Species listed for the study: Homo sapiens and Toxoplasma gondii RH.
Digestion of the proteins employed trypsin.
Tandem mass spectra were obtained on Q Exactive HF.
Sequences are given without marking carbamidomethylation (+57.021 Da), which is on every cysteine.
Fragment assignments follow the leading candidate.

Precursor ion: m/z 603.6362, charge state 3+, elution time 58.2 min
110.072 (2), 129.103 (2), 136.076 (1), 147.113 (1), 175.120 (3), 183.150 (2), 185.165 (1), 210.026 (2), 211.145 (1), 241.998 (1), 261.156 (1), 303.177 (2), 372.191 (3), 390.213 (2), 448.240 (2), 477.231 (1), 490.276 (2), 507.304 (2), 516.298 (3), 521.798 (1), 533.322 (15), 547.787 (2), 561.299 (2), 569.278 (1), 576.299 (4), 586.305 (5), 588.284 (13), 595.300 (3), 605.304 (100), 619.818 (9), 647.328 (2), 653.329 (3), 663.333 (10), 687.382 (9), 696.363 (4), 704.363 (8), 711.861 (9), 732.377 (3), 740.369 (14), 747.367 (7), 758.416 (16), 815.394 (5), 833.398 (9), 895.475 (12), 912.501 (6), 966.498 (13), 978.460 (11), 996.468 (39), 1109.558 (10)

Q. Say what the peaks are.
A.
m/z 175.120: y1+
m/z 687.382: y7+
m/z 758.416: y8+
m/z 895.475: y9+
m/z 448.240: y9++
m/z 966.498: y10+
m/z 547.787: y12++
m/z 576.299: y13++
m/z 619.818: y14++
m/z 663.333: y15++
m/z 711.861: y16++
m/z 740.369: y17++
m/z 110.072: imm(H)

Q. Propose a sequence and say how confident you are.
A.
1) ESLGPSSGGAAHAVAEAAAR	99%

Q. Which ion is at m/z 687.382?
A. Identity of m/z 687.382: y7+ - the last 7 residues (VAEAAAR), charge 1+.

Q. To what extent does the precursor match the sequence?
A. Calculated m/z: 603.6344; error: +3.0 ppm.

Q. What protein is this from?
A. HECT-type E3 ubiquitin transferase (BN1205_050260, A0A0F7UT05, Toxoplasma gondii), residues 3058 to 3077 (shared; other genes: 1).

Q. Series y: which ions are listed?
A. y1, y7, y8, y9, y10, y12, y13, y14, y15, y16 and y17.